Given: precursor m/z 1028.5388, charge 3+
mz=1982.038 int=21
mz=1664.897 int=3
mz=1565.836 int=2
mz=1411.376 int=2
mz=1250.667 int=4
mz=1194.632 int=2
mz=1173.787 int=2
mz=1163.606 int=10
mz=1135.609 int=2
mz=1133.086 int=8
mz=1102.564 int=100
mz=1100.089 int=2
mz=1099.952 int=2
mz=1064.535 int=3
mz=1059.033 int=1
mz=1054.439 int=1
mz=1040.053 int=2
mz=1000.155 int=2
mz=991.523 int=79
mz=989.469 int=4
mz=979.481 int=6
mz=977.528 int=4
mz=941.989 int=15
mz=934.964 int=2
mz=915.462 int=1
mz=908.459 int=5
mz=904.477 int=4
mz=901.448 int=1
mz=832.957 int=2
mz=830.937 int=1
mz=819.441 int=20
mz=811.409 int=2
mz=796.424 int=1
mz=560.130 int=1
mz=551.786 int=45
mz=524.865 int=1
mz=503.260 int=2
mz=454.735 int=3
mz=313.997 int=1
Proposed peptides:
#1 M(ox)GLPPPPIPPPPPLSSSFGVPPPPPGIHYQ (prob. 0.60)
#2 anything else (prob. 0.40)
Precursor neutral mass: 3082.595 Da
Identified fragments:
m/z 811.409: y7
m/z 908.459: y8 +P
m/z 454.735: y8++
m/z 503.260: y9++ +P
m/z 1102.564: y10 +P
m/z 551.786: y10++
m/z 1133.086: y22++
m/z 819.441: b8
m/z 1982.038: b20

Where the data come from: The sample material stems from Mus musculus. Recorded for this sample: strain: mouse embryonic stem cells; material: nuclear extract; treatment: DSSO cross-linking; extract: anti-ARID1A immunoprecipitation, high-pH reversed-phase fractionated. Enzyme used for proteolysis: trypsin. Peptides were fragmented with CID and the spectra were recorded on Orbitrap Fusion Lumos.